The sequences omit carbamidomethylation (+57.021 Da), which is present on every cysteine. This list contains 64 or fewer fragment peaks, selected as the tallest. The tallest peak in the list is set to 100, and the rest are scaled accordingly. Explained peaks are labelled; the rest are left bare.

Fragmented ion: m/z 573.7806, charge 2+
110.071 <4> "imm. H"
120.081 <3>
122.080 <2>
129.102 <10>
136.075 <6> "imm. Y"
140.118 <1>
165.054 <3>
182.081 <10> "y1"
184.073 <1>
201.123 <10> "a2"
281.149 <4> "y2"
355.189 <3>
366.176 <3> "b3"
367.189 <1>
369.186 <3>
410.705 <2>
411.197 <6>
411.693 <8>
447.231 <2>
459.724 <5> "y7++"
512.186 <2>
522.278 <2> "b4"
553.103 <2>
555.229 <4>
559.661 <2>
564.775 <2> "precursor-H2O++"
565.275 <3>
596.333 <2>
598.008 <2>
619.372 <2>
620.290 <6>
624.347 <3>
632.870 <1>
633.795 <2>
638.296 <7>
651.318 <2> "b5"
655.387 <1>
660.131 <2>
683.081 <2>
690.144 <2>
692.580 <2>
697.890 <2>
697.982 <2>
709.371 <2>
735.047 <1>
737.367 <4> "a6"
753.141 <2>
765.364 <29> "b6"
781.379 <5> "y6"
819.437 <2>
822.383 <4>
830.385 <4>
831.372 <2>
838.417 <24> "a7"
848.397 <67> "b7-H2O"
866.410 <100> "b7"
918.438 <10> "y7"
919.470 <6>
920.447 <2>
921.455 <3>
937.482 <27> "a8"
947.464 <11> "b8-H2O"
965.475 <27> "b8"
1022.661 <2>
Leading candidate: DLHRENTVY
How sure: firm
Precursor error: +0.1 ppm
Matched intensity: 74%
Backbone bonds with an ion: 7 of 8
Observed mass: 1145.547 Da
Order not shown by the fragments: D1-L2

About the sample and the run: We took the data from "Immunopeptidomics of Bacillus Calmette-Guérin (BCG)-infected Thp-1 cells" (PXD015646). Recorded for this sample: organism: Homo sapiens infected with Mycobacterium bovis BCG; strain: THP-1; material: macrophage-like cells (PMA-differentiated); treatment: infection with BCG-GFP; extract: HLA class I-bound peptides (W6/32 immunoprecipitation); fraction: pooled odd HPLC fractions. The peptides went into the measurement without being digested by a protease. Note that the instrument was Orbitrap Fusion Lumos.